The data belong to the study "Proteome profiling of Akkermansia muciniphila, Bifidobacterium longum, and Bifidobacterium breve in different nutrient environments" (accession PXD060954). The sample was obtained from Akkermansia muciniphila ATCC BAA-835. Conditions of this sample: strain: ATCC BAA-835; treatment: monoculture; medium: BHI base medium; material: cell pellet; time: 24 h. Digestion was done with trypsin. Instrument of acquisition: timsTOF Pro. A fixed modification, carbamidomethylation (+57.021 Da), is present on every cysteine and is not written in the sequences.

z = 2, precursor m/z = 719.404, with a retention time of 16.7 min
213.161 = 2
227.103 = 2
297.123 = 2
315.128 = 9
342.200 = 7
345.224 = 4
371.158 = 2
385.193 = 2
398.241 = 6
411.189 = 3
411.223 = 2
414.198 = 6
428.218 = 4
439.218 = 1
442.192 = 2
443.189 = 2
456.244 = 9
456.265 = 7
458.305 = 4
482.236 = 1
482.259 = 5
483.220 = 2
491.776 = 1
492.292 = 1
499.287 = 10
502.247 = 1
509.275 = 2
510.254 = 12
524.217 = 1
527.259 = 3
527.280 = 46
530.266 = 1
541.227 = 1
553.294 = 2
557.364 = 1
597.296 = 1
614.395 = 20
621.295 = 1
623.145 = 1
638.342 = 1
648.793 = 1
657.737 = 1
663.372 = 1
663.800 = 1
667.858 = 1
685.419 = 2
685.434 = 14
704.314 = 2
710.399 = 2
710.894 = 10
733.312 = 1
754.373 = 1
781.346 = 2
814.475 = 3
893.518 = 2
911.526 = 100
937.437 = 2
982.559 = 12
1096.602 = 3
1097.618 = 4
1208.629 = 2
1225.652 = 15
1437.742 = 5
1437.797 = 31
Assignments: 213.161: b2, 227.103: internal PE, 315.128: internal ENA, 342.200: b3, 345.224: y3, 414.198: internal VENA, 439.218: b4-NH3, 456.244: b4, 456.265: y9++, 458.305: y4, 499.287: a5, 509.275: b5-H2O, 510.254: b5-NH3, 527.280: b5, 614.395: y6, 685.434: y7, 710.399: prec-H2O++, 710.894: prec-NH3++, 814.475: y8, 893.518: y9-H2O, 911.526: y9, 982.559: y10, 1096.602: y11, 1208.629: y12-NH3, 1225.652: y12, 1437.797: prec
Best candidate: LVENAPEAGVLAVR, probability 0.99
Mods: none
Theoretical neutral mass: 1436.7987 Da
Cleavages seen: 9 of 13
From protein: Leucine--tRNA ligase (leuS, B2UM29)
Location: 688-701
Neutral mass: 1436.793 Da
Order taken from the database: L1-V2, G9-V10, A12-R14